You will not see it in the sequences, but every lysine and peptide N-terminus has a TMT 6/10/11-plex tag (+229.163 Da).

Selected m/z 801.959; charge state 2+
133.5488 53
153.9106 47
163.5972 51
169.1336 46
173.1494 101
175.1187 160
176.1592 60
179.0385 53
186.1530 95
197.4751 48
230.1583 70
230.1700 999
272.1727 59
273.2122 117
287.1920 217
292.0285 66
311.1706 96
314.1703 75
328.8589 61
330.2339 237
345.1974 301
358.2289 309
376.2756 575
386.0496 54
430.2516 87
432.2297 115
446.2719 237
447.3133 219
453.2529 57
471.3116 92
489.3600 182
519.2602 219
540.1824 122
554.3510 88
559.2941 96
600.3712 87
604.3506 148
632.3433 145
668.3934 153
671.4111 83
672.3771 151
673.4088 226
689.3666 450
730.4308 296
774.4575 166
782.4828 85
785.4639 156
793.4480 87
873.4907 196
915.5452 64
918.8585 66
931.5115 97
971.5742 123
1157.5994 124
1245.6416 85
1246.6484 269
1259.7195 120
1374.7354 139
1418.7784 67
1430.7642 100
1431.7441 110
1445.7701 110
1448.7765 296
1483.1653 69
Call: DSSLGLAGPEAK [99%]
Molecular formula: C64[13C]8H121N15[15N]2O23
Calculated monoisotopic mass: 1601.9030 Da
Intensity explained: 42%
From protein: Transforming acidic coiled-coil containing protein 1 (TACC1, A0A8C0N328)
Taxon: Canis lupus
Stretches of unproven order: L6-A7, P9-E10
Identified fragments:
230.1700 → intact tag
345.1974 → b1+
376.2756 → y1+
432.2297 → b2+
447.3133 → y2+
519.2602 → b3+
604.3506 → a4+
632.3433 → b4+
673.4088 → y4+
689.3666 → b5+
730.4308 → y5+
793.4480 → p-NH3++
873.4907 → b7+
971.5742 → y8+

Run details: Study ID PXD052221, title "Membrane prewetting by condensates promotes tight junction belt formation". Sample from Canis lupus familiaris. Sample details: strain: MDCK-II. Peptides were produced with trypsin as the protease. Mass spectrometer: Orbitrap Fusion Lumos.